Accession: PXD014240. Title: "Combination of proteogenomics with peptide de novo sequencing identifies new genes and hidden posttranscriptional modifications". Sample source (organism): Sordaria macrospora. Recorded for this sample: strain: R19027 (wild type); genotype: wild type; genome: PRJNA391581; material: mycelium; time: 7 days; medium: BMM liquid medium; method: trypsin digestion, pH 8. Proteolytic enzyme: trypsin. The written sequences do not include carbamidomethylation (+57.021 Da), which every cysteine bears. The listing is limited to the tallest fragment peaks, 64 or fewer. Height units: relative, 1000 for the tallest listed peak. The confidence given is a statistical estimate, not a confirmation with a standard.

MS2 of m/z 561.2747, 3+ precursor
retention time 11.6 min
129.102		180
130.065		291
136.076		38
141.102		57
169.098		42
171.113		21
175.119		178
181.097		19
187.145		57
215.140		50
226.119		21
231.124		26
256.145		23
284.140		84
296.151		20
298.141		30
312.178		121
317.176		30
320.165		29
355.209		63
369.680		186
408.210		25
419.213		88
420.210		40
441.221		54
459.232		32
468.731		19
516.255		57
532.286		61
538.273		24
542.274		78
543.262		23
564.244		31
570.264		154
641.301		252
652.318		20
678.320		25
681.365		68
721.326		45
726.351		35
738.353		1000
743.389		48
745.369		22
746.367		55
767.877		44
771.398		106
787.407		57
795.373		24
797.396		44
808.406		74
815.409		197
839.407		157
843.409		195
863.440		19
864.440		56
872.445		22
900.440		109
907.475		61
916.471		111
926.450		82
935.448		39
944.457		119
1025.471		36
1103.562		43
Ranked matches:
#1 SRTNTPWTPAEEHR (confidence 99%)
Modified residues: none; Formula: C71H108N24O24; Monoisotopic mass: 1680.7968 Da; Precursor error: +3.2 ppm; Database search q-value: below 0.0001; Residues the ladder does not order: S1-N4, T5-P6
Ion assignments:
175.119	y1
312.178	y2
441.221	y3
570.264	y4
641.301	y5
738.353	y6
369.680	y6^2+
839.407	y7
1025.471	y8
459.232	b4
843.409	b7
944.457	b8
721.326	y6-17
542.274	b5-18
320.165	b6-18^2+
926.450	b8-18
916.471	a8
141.102	internal-PA-28
169.098	internal-PA
256.145	internal-PW-28
284.140	internal-PW
298.141	internal-PAE
564.244	internal-PAEEH